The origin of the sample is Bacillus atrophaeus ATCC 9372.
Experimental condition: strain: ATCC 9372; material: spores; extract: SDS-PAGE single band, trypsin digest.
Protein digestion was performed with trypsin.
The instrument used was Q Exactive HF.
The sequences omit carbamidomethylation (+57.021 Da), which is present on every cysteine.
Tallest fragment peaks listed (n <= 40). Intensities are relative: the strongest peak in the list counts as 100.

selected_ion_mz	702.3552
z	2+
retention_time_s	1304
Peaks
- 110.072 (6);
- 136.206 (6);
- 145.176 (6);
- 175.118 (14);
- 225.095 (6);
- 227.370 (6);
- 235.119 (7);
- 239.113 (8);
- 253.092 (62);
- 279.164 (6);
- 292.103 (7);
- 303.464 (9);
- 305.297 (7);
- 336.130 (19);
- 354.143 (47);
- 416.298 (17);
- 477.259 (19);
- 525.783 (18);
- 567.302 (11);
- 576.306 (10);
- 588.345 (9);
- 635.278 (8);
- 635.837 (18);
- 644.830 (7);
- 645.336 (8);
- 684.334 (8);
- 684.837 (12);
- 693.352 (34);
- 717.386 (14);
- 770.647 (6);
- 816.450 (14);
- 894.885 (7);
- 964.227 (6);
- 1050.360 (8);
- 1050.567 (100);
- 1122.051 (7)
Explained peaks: {"175.118": "y1", "416.298": "y3", "588.345": "y5", "717.386": "y6", "816.450": "y7", "477.259": "y8 2+", "1050.567": "y9", "525.783": "y9 2+", "576.306": "y10 2+", "644.830": "y11 2+", "253.092": "b2", "354.143": "b3", "567.302": "y10-H2O 2+", "635.837": "y11-H2O 2+", "336.130": "b3-H2O", "225.095": "a2", "693.352": "p-H2O 2+", "235.119": "PH internal", "239.113": "HT internal", "635.278": "PHVEGD internal", "110.072": "imm H", "645.336": "y11 2+ iso1"}
Matches: {"DHTPHVEGDLKR": 0.99}
Modifications: none; Molecular formula: C59H94N20O20; Source protein: Catalase (BATR1942_17275, A0ABM5M2Q5); Protein's organism: Bacillus atrophaeus; Neutral mass: 1402.696 Da; Residues the ladder does not order: G8-D9, L10-K11